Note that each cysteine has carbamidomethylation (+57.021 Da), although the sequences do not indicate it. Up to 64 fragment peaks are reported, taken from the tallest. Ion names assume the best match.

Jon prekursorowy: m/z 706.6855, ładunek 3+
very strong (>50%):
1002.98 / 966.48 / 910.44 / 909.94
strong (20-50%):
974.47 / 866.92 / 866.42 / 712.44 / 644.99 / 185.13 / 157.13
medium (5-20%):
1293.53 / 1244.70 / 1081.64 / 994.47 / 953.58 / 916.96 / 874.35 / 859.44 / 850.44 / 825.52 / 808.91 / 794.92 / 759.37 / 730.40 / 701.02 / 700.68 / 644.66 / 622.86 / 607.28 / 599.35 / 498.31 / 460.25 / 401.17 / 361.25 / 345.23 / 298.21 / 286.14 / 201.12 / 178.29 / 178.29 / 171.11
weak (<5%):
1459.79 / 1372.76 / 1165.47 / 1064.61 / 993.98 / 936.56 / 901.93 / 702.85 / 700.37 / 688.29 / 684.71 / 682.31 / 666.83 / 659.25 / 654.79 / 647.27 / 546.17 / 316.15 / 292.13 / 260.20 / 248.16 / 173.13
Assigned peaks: y17++ (1002.98), y16++ (974.47), y6+ (712.44), y12++ (730.40), y13++ (794.92), y7+ (825.52), precursor-NH3+++ (701.02), y15++ (916.96), y17-NH3++ (994.47), y5+ (599.35), y14++ (859.44), y8+ (953.58), y10+ (1244.70), b2+ (171.11), y9+ (1081.64), y10++ (622.86), b8+ (874.35), precursor-H2O+++ (700.68), b11+ (1293.53), b4+ (401.17), y4+ (498.31), y14-H2O++ (850.44), y3+ (361.25), b3+ (286.14), b6+ (659.25), y17-H2O++ (993.98), y2+ (248.16), y8-NH3+ (936.56), y11+ (1372.76), y9-NH3+ (1064.61), b10+ (1165.47), y12+ (1459.79)
Likeliest peptide: IGDDEESQYQQILTHLTK [very high]
Monoisotopic mass: 2117.0277 Da
Intensity explained: 40%
Cleavages seen: 16 of 17
Organism: Escherichia coli
Precursor neutral mass: 2117.035 Da
Stretches of unproven order: T17-K18

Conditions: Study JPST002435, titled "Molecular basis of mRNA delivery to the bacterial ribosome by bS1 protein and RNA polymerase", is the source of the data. The material is from Escherichia coli. Experimental condition: fraction: peptide SEC fraction 9. Peptides were produced with trypsin as the protease. Instrument: Orbitrap Fusion Lumos, HCD.